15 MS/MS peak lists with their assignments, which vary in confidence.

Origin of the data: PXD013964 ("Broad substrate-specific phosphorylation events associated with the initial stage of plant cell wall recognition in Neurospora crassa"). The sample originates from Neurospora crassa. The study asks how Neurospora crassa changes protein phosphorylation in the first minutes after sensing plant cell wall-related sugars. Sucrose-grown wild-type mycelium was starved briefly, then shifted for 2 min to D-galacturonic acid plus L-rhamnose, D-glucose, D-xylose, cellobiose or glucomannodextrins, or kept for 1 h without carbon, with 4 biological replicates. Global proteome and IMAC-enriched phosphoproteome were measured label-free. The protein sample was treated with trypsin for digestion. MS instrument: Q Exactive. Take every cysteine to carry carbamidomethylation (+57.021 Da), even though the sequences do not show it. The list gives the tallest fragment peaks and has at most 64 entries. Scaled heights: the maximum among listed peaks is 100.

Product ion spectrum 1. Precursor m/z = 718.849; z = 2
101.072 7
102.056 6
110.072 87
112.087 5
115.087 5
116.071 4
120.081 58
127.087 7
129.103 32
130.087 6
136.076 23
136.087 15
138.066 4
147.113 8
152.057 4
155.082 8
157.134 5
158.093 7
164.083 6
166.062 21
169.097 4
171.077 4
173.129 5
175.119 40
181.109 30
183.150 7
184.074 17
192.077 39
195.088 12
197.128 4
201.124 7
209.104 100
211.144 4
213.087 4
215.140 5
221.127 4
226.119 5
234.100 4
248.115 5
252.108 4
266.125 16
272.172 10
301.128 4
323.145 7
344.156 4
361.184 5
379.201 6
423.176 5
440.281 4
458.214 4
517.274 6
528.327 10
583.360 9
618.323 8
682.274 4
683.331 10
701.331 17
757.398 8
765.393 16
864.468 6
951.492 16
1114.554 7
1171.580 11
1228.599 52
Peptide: AHGGYSVFTGVGER (very high)
Molecular formula: C63H93N19O20
Intensity explained: 62%
Bond coverage: 11 of 13
Peak labels: 209.104 -> b2+; 110.072 -> Imm-H; 120.081 -> Imm-F; 1228.599 -> y12+; 175.119 -> y1+; 181.109 -> a2+; 136.076 -> Imm-Y; 765.393 -> y7+; 266.125 -> b3+; 951.492 -> y9+; 195.088 -> internal HG; 1171.580 -> y11+; 683.331 -> y13++; 618.323 -> y6+; 323.145 -> b4+; 1114.554 -> y10+; 158.093 -> y1-NH3+; 864.468 -> y8+; 517.274 -> y5+; 102.056 -> Imm-E; 248.115 -> b3-H2O+; 361.184 -> y3+; 112.087 -> Imm-R-NH3; 252.108 -> internal HGG; 344.156 -> y3-NH3+

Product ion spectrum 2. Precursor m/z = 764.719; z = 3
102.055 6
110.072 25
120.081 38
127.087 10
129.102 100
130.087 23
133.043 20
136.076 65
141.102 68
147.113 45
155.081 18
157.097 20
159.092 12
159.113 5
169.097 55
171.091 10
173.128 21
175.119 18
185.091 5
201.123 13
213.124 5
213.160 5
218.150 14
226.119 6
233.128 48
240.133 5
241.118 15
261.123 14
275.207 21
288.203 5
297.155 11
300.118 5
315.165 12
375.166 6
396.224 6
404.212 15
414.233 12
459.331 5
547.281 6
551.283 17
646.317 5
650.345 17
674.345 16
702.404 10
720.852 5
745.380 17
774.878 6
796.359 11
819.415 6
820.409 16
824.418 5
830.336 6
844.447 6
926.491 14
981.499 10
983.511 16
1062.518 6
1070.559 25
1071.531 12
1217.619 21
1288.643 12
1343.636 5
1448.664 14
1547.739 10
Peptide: APYGGSLVVCAFSGSHQDAIKK (very high)
Molecular formula: C101H158N28O31S
Intensity explained: 67%
Bond coverage: 13 of 21
Peak labels: 129.102 -> y1-H2O+; 141.102 -> a2+; 136.076 -> Imm-Y; 169.097 -> b2+; 233.128 -> internal PY-CO; 147.113 -> y1+; 120.081 -> Imm-F; 110.072 -> Imm-H; 1070.559 -> y10+; 130.087 -> y1-NH3+; 173.128 -> internal SL-CO; 275.207 -> y2+; 1217.619 -> y11+; 133.043 -> Imm-C(cam); 745.380 -> b8+; 983.511 -> y9+; 261.123 -> internal PY; 926.491 -> y8+; 1448.664 -> y13+; 201.123 -> internal SL; 315.165 -> internal GGSL; 1288.643 -> y12+; 702.404 -> y6+; 1547.739 -> y14+; 844.447 -> b9+; 1062.518 -> y20++; 459.331 -> y4+; 646.317 -> b7+

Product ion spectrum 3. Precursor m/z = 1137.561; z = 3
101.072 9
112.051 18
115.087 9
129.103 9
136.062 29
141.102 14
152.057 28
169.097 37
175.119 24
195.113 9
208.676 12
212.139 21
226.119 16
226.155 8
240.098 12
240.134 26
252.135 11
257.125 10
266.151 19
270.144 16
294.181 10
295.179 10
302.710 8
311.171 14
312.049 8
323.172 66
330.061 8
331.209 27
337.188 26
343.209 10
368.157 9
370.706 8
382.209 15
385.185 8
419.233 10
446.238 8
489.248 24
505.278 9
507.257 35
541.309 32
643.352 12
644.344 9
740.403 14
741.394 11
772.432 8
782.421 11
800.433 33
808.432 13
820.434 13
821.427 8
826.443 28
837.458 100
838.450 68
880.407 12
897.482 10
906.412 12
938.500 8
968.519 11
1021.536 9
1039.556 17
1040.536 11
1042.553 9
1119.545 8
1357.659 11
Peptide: ELPPQPS(+79.97)PPVPQQQQQQQQQTTPPPTNGVR (low); or ELPPQPSPPVPQQQQQQQQQT(+79.97)TPPPTNGVR (very low)
Peak labels for the first candidate: 837.458 -> y8+; 323.172 -> internal PPQ; 507.257 -> internal PPPTN; 331.209 -> y3+; 175.119 -> y1+; 1039.556 -> y10+; 740.403 -> y7+; 820.434 -> y8-NH3+; 643.352 -> y6+; 419.233 -> y8++; 294.181 -> internal PPV; 1021.536 -> y10-H2O+; 644.344 -> b6-H2O+; 101.072 -> Imm-Q; 385.185 -> internal QQQ; 938.500 -> y9+; 370.706 -> y7++

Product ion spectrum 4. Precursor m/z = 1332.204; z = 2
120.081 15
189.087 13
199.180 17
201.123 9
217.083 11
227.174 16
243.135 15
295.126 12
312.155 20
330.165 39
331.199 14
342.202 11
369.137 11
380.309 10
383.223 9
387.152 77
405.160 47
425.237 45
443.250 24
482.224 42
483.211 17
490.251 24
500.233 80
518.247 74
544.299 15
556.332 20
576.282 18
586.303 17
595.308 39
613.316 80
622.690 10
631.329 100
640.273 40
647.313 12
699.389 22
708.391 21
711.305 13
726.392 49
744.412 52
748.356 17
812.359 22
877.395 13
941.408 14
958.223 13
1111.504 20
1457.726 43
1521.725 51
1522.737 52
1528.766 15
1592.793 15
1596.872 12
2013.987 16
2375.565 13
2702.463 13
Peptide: STSEILLLDVAPLSLGIETAGGMM(+15.99)TK (low); or STSEILLLDVAPLSLGIETAGGM(+15.99)MTK (low)
Peak labels for the first candidate: 631.329 -> b6+; 613.316 -> b6-H2O+; 500.233 -> b5-H2O+; 387.152 -> b4-H2O+; 518.247 -> b5+; 744.412 -> b7+; 726.392 -> b7-H2O+; 405.160 -> b4+; 640.273 -> y6+; 330.165 -> internal SEI; 443.250 -> internal SEIL; 490.251 -> a5+; 812.359 -> y8+; 312.155 -> internal SEI-H2O; 1111.504 -> y11+; 576.282 -> y6-CH4SO+; 199.180 -> internal IL-CO; 227.174 -> internal IL; 1592.793 -> y16+; 243.135 -> internal EI; 331.199 -> y3-CH4SO+; 941.408 -> y9+; 189.087 -> b2+; 711.305 -> y7+; 647.313 -> y13-H2O++; 217.083 -> internal SE; 342.202 -> internal LLD; 201.123 -> internal LS

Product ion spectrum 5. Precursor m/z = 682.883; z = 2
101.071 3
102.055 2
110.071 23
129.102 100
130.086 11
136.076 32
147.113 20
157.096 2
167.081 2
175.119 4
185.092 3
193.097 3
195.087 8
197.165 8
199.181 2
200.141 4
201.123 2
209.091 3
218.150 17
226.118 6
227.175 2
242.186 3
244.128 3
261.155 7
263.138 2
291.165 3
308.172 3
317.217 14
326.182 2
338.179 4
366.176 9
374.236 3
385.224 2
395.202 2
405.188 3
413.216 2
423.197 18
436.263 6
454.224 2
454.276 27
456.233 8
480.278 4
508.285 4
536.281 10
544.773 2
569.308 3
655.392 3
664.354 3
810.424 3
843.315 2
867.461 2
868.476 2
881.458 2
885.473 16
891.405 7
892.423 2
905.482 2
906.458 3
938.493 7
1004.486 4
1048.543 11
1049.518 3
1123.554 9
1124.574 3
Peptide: KIGQGASGSVYVAK (very high)
Molecular formula: C60H101N17O19
Intensity explained: 55%
Bond coverage: 8 of 13
Peak labels: 129.102 -> y1-H2O+; 136.076 -> Imm-Y; 147.113 -> y1+; 218.150 -> y2+; 885.473 -> b10+; 317.217 -> y3+; 130.086 -> y1-NH3+; 1048.543 -> b11+; 1123.554 -> y12+; 938.493 -> y10+; 226.118 -> internal GSV-H2O; 480.278 -> y4+; 101.071 -> Imm-Q; 1049.518 -> y11-NH3+; 242.186 -> b2+; 810.424 -> y8+; 244.128 -> internal GSV; 867.461 -> b10-H2O+; 881.458 -> y9+; 201.123 -> y2-NH3+

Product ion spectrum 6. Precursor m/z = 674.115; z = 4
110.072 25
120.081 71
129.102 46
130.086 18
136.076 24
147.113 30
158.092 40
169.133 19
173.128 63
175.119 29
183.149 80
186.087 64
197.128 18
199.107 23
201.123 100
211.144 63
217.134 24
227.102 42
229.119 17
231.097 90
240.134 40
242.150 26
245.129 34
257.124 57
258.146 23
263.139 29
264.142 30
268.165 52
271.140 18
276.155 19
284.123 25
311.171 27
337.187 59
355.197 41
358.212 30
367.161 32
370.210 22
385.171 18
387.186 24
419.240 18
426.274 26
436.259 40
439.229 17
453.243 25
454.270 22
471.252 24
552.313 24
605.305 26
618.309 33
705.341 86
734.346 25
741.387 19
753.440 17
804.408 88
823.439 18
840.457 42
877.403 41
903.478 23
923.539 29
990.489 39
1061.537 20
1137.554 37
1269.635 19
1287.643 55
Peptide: NAALTVGNVLPLGSVPEGTVVSNVEEK (very high)
Molecular formula: C117H197N31O41
Intensity explained: 41%
Bond coverage: 14 of 26
Peak labels: 804.408 -> y7+; 705.341 -> y6+; 186.087 -> b2+; 257.124 -> b3+; 1287.643 -> y12+; 268.165 -> internal PLG; 129.102 -> y1-H2O+; 840.457 -> b9+; 355.197 -> internal PLGS; 158.092 -> a2+; 618.309 -> y5+; 147.113 -> y1+; 284.123 -> internal PEG; 453.243 -> b5-H2O+; 387.186 -> y3-H2O+; 552.313 -> b6-H2O+; 471.252 -> b5+; 903.478 -> y8+; 258.146 -> y2-H2O+; 370.210 -> b4+; 1061.537 -> y10+; 276.155 -> y2+; 1269.635 -> y12-H2O+; 741.387 -> b8+; 130.086 -> y1-NH3+; 385.171 -> internal PEGT; 271.140 -> internal VGN

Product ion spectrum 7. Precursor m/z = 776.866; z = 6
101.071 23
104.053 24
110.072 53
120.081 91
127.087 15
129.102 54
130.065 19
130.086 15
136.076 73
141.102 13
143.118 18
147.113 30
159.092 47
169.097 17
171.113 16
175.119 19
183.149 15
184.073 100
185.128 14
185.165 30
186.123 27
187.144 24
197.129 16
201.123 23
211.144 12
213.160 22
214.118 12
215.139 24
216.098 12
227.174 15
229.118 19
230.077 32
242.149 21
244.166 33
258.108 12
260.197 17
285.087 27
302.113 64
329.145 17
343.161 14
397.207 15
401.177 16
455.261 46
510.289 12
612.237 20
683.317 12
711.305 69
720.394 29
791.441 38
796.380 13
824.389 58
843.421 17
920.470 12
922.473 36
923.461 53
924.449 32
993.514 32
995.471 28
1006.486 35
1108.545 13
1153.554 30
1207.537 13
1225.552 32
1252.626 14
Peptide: STDHGNVLVLDNVIQCTERDEFSYQEM(+15.99)ITHLAMNSHPNPK (high)
Molecular formula: C197H307N57O68S3
Intensity explained: 42%
Bond coverage: 11 of 39
Peak labels: 120.081 -> Imm-F; 136.076 -> Imm-Y; 711.305 -> b7+; 824.389 -> b8+; 129.102 -> y1-H2O+; 923.461 -> b9+; 110.072 -> Imm-H; 455.261 -> y4+; 244.166 -> y2+; 147.113 -> y1+; 995.471 -> y9+; 104.053 -> Imm-M; 101.071 -> Imm-Q; 612.237 -> b6+; 329.145 -> internal DNV; 401.177 -> internal ERD; 130.086 -> y1-NH3+; 397.207 -> y7++; 343.161 -> internal LDN; 1108.545 -> y10+; 1207.537 -> y30+++

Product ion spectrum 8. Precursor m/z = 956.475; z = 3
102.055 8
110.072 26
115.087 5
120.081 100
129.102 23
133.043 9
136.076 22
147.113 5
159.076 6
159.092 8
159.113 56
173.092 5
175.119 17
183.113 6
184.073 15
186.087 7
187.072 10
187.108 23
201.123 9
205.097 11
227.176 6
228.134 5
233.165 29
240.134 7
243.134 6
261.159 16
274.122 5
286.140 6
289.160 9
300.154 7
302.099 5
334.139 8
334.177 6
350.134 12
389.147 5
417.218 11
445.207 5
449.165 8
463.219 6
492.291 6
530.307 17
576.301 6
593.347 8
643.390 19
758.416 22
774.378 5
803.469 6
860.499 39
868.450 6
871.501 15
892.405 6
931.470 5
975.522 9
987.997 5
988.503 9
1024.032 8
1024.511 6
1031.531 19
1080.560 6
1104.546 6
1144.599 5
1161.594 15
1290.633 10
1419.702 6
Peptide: FISEMFHPNVYATGELCLDILQNR (high)
Molecular formula: C128H195N33O38S2
Intensity explained: 54%
Bond coverage: 11 of 23
Peak labels: 120.081 -> Imm-F; 233.165 -> a2+; 110.072 -> Imm-H; 136.076 -> Imm-Y; 758.416 -> y6+; 1031.531 -> y8+; 643.390 -> y5+; 175.119 -> y1+; 530.307 -> y4+; 261.159 -> b2+; 871.501 -> y7+; 417.218 -> y3+; 187.072 -> internal GE; 289.160 -> y2+; 201.123 -> internal IS; 133.043 -> Imm-C(cam); 988.503 -> y17++; 102.055 -> Imm-E; 300.154 -> internal GEL; 159.076 -> internal TG; 183.113 -> internal IS-H2O; 227.176 -> internal IL; 243.134 -> internal EL; 334.177 -> internal VYA; 892.405 -> b7+; 274.122 -> internal LC; 1144.599 -> y9+; 389.147 -> internal CLD; 173.092 -> internal AT; 931.470 -> y16-NH3++

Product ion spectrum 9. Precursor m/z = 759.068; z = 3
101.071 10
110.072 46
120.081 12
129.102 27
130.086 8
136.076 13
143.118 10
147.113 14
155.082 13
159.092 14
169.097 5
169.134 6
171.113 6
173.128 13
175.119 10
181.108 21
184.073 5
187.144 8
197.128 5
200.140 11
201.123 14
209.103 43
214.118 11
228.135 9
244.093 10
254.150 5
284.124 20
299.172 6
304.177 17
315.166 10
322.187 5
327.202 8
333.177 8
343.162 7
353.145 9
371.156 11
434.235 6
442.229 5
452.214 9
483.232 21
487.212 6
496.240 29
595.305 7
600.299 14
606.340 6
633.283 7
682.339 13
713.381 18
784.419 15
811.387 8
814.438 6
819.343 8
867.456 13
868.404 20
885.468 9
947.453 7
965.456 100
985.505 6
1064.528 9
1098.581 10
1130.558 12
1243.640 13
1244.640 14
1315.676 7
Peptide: GGKEDLLATVNLVPGESVYGEK (very high)
Molecular formula: C100H163N25O35
Intensity explained: 62%
Bond coverage: 15 of 21
Peak labels: 965.456 -> y9+; 496.240 -> y4+; 129.102 -> y1-H2O+; 483.232 -> y9++; 284.124 -> internal PGE; 868.404 -> y8+; 713.381 -> b7+; 784.419 -> b8+; 600.299 -> b6+; 147.113 -> y1+; 201.123 -> internal TV; 173.128 -> internal TV-CO; 867.456 -> b9-H2O+; 682.339 -> y6+; 155.082 -> internal PG; 136.076 -> Imm-Y; 214.118 -> internal VN; 200.140 -> internal NL-CO; 371.156 -> internal PGES; 315.166 -> y3-H2O+; 1098.581 -> b11+; 228.135 -> internal NL; 885.468 -> b9+; 1064.528 -> y10+; 333.177 -> y3+; 327.202 -> internal VNL; 130.086 -> y1-NH3+; 811.387 -> y7+; 595.305 -> y5+; 633.283 -> internal PGESVY; 947.453 -> y9-H2O+; 434.235 -> b9-H2O++; 606.340 -> b12++; 487.212 -> b5+; 169.134 -> internal VP-CO; 254.150 -> internal VPG; 197.128 -> internal VP

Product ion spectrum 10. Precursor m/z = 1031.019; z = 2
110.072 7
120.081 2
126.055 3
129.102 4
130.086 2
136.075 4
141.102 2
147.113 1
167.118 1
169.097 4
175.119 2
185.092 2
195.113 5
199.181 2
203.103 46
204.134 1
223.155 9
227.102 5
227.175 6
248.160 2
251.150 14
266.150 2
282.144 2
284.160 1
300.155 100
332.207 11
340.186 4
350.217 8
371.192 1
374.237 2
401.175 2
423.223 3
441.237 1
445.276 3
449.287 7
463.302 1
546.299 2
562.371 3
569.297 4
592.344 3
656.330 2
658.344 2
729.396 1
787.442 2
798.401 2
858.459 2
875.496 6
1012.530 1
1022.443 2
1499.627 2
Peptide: HLVVIGGGDSAAEEAMYLTK (high)
Molecular formula: C90H145N23O30S
Intensity explained: 23%
Bond coverage: 6 of 19
Peak labels: 251.150 -> b2+; 332.207 -> b3-H2O+; 223.155 -> a2+; 350.217 -> b3+; 110.072 -> Imm-H; 449.287 -> b4+; 129.102 -> y1-H2O+; 136.075 -> Imm-Y; 562.371 -> b5+; 248.160 -> y2+; 130.086 -> y1-NH3+; 147.113 -> y1+

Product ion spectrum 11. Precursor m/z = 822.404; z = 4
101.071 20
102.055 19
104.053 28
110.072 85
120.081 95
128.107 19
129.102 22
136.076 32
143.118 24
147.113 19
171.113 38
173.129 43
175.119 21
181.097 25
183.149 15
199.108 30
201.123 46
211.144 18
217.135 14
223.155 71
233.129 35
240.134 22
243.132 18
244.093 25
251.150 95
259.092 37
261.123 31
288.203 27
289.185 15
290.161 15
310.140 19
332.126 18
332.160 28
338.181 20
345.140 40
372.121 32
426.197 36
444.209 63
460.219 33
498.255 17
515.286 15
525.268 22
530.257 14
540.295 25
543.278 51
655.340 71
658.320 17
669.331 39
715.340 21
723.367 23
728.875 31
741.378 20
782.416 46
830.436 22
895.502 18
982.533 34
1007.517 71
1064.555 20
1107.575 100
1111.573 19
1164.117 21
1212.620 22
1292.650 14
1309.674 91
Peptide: VTGADVPTPYAQGLEEMAFPTESLIENHAAK (very high)
Molecular formula: C145H224N36O49S
Intensity explained: 69%
Bond coverage: 14 of 30
Peak labels: 120.081 -> Imm-F; 1309.674 -> y12+; 110.072 -> Imm-H; 655.340 -> y12++; 444.209 -> b5+; 543.278 -> b6+; 201.123 -> b2+; 782.416 -> y7+; 173.129 -> a2+; 345.140 -> internal TGAD; 669.331 -> y6+; 171.113 -> internal GL; 259.092 -> internal EE; 426.197 -> b5-H2O+; 233.129 -> internal PY-CO; 982.533 -> y9+; 460.219 -> internal PYAQ; 136.076 -> Imm-Y; 261.123 -> internal PY; 728.875 -> y13++; 199.108 -> internal PT; 104.053 -> Imm-M; 332.160 -> internal PYA; 244.093 -> internal EN; 181.097 -> internal PT-H2O; 143.118 -> internal GL-CO; 723.367 -> b8-H2O+; 240.134 -> b3-H2O+; 525.268 -> b6-H2O+; 1212.620 -> y11+; 129.102 -> y1-H2O+; 741.378 -> b8+; 101.071 -> Imm-Q; 147.113 -> y1+; 1111.573 -> y10+; 102.055 -> Imm-E; 243.132 -> internal LE; 332.126 -> internal EMA; 895.502 -> y8+; 658.320 -> internal PTPYAQ; 515.286 -> a6+; 289.185 -> y3+; 1292.650 -> y12-NH3+; 530.257 -> internal PTPYA

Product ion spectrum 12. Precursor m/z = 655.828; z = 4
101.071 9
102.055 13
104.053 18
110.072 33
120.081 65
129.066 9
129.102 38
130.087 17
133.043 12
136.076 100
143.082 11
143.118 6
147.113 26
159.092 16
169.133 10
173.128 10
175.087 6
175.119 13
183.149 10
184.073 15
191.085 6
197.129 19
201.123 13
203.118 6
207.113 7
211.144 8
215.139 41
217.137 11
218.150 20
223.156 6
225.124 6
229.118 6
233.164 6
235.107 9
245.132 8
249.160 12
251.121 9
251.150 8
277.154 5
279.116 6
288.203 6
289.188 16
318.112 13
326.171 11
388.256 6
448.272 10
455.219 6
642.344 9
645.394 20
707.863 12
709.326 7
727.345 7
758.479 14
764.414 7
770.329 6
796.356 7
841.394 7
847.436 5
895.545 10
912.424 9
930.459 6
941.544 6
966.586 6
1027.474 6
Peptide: EICDKVNAYLMADMAHISGLVAAK (high)
Molecular formula: C113H186N30O35S3
Intensity explained: 64%
Bond coverage: 9 of 23
Peak labels: 136.076 -> Imm-Y; 215.139 -> a2+; 129.102 -> y1-H2O+; 110.072 -> Imm-H; 147.113 -> y1+; 645.394 -> y7+; 218.150 -> y2+; 104.053 -> Imm-M; 130.087 -> y1-NH3+; 289.188 -> y3+; 758.479 -> y8+; 102.055 -> a1+; 201.123 -> y2-NH3+; 318.112 -> internal MAD; 133.043 -> Imm-C(cam); 707.863 -> y14++; 249.160 -> internal YL-CO; 217.137 -> internal LM-CO; 143.082 -> internal AA; 895.545 -> y9+; 448.272 -> y9++; 912.424 -> b8-H2O+; 642.344 -> y13++; 235.107 -> internal AY; 251.150 -> internal HI; 245.132 -> internal LM; 727.345 -> b6-H2O+; 841.394 -> b7-H2O+; 207.113 -> internal AY-CO; 388.256 -> y4+; 223.156 -> internal HI-CO; 225.124 -> b2-H2O+; 277.154 -> internal YL

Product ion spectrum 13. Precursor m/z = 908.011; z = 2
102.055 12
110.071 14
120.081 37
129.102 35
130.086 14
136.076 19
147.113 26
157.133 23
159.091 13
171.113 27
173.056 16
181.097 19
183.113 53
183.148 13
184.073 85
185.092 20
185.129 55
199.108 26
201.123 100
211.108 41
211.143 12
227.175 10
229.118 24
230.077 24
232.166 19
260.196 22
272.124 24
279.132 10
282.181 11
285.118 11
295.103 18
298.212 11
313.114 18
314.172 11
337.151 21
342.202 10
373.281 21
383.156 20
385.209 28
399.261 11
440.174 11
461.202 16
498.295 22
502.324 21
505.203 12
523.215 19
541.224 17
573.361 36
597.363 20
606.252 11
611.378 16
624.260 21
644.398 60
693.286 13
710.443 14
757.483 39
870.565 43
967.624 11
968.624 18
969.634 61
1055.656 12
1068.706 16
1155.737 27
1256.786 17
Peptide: EVGDGTTSVVLIAAELLK (very high)
Molecular formula: C80H139N19O28
Intensity explained: 57%
Bond coverage: 13 of 17
Peak labels: 201.123 -> a2+; 969.634 -> y9+; 644.398 -> y6+; 185.129 -> internal IA; 870.565 -> y8+; 211.108 -> b2-H2O+; 757.483 -> y7+; 573.361 -> y5+; 129.102 -> y1-H2O+; 385.209 -> internal IAAE; 1155.737 -> y11+; 147.113 -> y1+; 229.118 -> b2+; 272.124 -> internal VGD; 230.077 -> internal GDG; 157.133 -> internal IA-CO; 260.196 -> y2+; 502.324 -> y4+; 373.281 -> y3+; 383.156 -> b4-H2O+; 541.224 -> b6-H2O+; 1256.786 -> y12+; 173.056 -> internal GD; 1068.706 -> y10+; 130.086 -> y1-NH3+; 102.055 -> a1+; 440.174 -> b5-H2O+; 314.172 -> internal AEL; 399.261 -> internal SVVL; 298.212 -> internal LIA; 227.175 -> internal LI

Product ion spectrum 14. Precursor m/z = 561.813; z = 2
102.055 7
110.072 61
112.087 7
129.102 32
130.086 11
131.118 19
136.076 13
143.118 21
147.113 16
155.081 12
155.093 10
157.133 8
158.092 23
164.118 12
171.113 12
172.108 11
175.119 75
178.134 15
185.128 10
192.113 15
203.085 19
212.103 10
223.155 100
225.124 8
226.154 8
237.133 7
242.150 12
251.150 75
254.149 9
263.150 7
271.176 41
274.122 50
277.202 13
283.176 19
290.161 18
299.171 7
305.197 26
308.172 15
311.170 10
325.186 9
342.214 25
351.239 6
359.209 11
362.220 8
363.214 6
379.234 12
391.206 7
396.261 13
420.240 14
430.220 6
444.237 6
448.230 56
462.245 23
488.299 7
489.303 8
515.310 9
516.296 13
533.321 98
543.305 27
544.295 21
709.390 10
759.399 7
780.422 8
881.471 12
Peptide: LQTAGYGTALK (high)
Molecular formula: C50H83N13O16
Intensity explained: 11%
Bond coverage: 5 of 10
Peak labels: 129.102 -> y1-H2O+; 147.113 -> y1+; 136.076 -> Imm-Y; 881.471 -> y9+; 242.150 -> b2+; 130.086 -> y1-NH3+; 709.390 -> y7+; 325.186 -> b3-H2O+; 780.422 -> y8+; 489.303 -> y5+; 225.124 -> b2-NH3+

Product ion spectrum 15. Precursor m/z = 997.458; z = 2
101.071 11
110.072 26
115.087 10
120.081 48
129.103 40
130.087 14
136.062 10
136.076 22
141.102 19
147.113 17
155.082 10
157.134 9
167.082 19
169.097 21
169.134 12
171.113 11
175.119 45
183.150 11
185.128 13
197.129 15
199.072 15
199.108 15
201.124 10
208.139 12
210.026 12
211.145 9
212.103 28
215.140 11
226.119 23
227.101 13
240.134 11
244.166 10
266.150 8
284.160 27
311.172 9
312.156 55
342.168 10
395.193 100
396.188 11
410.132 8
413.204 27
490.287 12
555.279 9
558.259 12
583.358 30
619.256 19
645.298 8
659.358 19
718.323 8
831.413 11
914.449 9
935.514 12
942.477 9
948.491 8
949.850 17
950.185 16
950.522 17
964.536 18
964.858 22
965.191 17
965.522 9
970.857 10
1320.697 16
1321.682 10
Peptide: T(+79.97)DITYPAGFMDVITIEK (high)
Molecular formula: C87H137N18O31PS
Intensity explained: 28%
Bond coverage: 4 of 16
Peak labels: 312.156 -> b3-H3PO4+; 120.081 -> Imm-F; 129.103 -> y1-H2O+; 413.204 -> b4-H3PO4+; 226.119 -> internal PAG; 136.076 -> Imm-Y; 619.256 -> internal PAGFMD; 147.113 -> y1+; 1320.697 -> y12+; 199.072 -> b2-H3PO4+; 130.087 -> y1-NH3+; 490.287 -> y4+; 410.132 -> b3+